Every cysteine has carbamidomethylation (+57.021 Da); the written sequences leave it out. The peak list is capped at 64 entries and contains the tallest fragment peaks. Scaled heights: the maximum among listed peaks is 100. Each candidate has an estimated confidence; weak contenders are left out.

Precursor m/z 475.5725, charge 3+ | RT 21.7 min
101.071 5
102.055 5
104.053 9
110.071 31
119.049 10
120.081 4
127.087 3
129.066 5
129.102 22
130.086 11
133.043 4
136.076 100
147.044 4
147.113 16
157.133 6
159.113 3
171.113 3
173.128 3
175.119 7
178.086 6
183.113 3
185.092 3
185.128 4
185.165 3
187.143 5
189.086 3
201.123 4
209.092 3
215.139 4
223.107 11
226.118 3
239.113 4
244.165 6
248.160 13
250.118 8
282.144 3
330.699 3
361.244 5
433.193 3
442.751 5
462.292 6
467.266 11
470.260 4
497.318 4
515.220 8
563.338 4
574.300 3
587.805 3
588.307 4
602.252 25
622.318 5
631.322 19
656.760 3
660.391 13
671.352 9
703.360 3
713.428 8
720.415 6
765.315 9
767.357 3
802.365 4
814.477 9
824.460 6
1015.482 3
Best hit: YSGREGDPTTLTK, probability 99%
Intensity explained: 49%; Cleavages seen: 8 of 12; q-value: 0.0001; Source protein: Protein S100 (LOC115578391, A0A671USG8); Location: 22-34; Species: Sparus aurata; Precursor neutral mass: 1423.696 Da; Residues the ladder does not order: G3-D7
Ion assignments: imm. E at 102.055 | y1-H2O at 129.102 | y1-NH3 at 130.086 | imm. Y at 136.076 | y1 at 147.113 | int(TL-CO) at 187.143 | int(TL) at 215.139 | a2 at 223.107 | y2 at 248.160 | y6++ at 330.699 | y3 at 361.244 | y4 at 462.292 | y5 at 563.338 | y11++ at 587.805 | y11++ iso1 at 588.307 | y12-H2O++ at 622.318 | y12++ at 631.322 | y6 at 660.391 | b7 at 765.315

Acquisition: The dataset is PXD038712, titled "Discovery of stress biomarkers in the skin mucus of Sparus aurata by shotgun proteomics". Origin (species): Sparus aurata. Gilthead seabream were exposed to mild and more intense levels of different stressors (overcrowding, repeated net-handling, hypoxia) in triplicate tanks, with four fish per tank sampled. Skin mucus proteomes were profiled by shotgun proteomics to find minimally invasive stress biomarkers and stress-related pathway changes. The sample: material: skin mucus; treatment: hypoxia. Cleavage enzyme: trypsin. These spectra were measured on Q Exactive.